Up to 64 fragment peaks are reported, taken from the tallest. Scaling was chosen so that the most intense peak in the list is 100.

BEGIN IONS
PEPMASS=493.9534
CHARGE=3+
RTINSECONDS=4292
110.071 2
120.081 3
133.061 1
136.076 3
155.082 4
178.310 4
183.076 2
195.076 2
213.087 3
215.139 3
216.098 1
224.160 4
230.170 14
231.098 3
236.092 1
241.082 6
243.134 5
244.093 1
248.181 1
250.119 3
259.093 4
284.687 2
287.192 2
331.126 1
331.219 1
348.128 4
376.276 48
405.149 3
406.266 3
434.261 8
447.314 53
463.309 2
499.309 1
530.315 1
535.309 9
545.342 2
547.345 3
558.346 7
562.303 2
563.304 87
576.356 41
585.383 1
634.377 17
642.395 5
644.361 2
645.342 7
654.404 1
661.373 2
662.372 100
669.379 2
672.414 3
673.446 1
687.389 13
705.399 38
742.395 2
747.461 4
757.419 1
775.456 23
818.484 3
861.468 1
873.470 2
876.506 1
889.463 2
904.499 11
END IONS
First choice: [TMT6plex]-GFEVIEEAK[TMT6plex]
How sure: confident, 99%
Formula: C62[13C]8H112N12[15N]2O20 | Monoisotopic mass: 1478.8386 Da | Mass error: -0.2 ppm | Bonds covered: 8 of 8 | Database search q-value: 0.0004 | Residues the ladder does not order: none
Ions assigned: Imm-F = 120.081 | int. IE-CO = 215.139 | y2++ = 224.160 | whole tag = 230.170 | int. EE-CO = 231.098 | int. EE-H2O = 241.082 | int. IE = 243.134 | int. EE = 259.093 | b1+ = 287.192 | y1+ = 376.276 | a2+ = 406.266 | b2+ = 434.261 | y2+ = 447.314 | a3+ = 535.309 | y3-H2O+ = 558.346 | b3+ = 563.304 | y3+ = 576.356 | a4+ = 634.377 | b4-H2O+ = 644.361 | b4+ = 662.372 | y4-H2O+ = 687.389 | y4+ = 705.399 | a5+ = 747.461 | b5+ = 775.456 | y5+ = 818.484 | a6+ = 876.506 | b6+ = 904.499

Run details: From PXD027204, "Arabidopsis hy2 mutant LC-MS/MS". This one is from Arabidopsis thaliana. Experimental condition: strain: Col-4; material: seedlings; genotype: wild type; medium: half-strength Murashige and Skoog, 1% sucrose, agar; fraction: 5. enzyme=trypsin. Acquisition details: instrument Orbitrap Fusion Lumos, fragmentation HCD.